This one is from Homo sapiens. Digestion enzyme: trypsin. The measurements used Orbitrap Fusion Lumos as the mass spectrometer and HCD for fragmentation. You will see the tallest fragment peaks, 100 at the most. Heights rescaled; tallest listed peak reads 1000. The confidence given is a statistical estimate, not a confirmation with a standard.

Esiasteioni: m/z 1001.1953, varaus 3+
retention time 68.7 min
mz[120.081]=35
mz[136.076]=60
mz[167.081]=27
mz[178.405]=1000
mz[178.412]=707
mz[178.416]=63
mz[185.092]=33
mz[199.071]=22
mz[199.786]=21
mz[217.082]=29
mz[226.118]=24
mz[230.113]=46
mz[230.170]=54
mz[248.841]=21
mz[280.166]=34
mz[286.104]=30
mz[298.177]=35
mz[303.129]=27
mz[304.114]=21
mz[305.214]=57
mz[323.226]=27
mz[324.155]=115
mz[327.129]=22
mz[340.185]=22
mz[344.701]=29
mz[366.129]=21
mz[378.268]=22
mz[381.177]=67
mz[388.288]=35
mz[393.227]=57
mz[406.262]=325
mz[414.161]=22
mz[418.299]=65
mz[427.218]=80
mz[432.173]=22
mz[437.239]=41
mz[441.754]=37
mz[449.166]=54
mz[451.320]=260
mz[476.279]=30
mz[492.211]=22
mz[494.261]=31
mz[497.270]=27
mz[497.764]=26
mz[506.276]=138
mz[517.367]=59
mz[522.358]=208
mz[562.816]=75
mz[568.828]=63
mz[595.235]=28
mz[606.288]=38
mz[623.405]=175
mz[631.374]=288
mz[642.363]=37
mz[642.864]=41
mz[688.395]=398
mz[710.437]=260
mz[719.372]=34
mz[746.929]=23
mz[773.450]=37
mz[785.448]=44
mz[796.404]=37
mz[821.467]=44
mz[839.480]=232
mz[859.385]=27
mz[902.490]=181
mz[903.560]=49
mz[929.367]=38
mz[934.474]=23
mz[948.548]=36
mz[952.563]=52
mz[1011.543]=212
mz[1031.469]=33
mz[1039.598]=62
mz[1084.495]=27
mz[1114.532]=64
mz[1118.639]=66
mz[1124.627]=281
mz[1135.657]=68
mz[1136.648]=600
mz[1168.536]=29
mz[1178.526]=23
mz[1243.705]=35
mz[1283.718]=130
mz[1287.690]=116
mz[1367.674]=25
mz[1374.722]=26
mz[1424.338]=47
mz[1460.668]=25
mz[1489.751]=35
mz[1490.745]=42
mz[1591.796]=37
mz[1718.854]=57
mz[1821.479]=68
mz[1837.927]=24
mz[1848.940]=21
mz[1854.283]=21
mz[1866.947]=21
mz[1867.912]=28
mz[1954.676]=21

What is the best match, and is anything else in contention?
(+304.21)-TPQGPPEIYSDTQFPSLQ(+0.98)STAK(+304.21)
Probability correct: 99%

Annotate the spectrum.
120.08 imm(F), 136.08 imm(Y), 167.08 int(PS-H2O), 185.09 int(PS), 199.07 int(DT-H2O), 217.08 int(DT), 226.12 int(PQ), 230.11 int(TQ), 280.17 int(PSL-H2O), 286.10 int(SDT-H2O), 298.18 int(PSL), 304.11 int(SDT), 305.21 intact tag, 324.16 int(PPE), 340.19 int(PEI), 366.13 int(YSD), 378.27 a1, 381.18 int(GPPE), 406.26 b1, 427.22 int(PSLQ(+0.98)), 432.17 int(SDTQ), 437.24 int(PPEI), 451.32 y1, 492.21 int(DTQF), 522.36 y2, 568.83 y8(2+), 606.29 int(PQGPPE), 623.41 y3, 631.37 b3, 642.36 y9(2+), 642.86 y9(2+)+i, 688.40 b4, 710.44 y4, 785.45 b5, 821.47 y5-H2O, 839.48 y5, 952.56 y6, 1011.54 b7, 1039.60 y7, 1118.64 y8-H2O, 1124.63 b8, 1136.65 y8, 1283.72 y9, 1287.69 b9, 1374.72 b10, 1489.75 b11, 1490.75 b11+i, 1718.85 b13

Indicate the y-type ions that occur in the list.
y1, y2, y3, y4, y5, y6, y7, y8 and y9.

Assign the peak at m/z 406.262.
m/z 406.262 = b1; the first residue (T), charge 1+.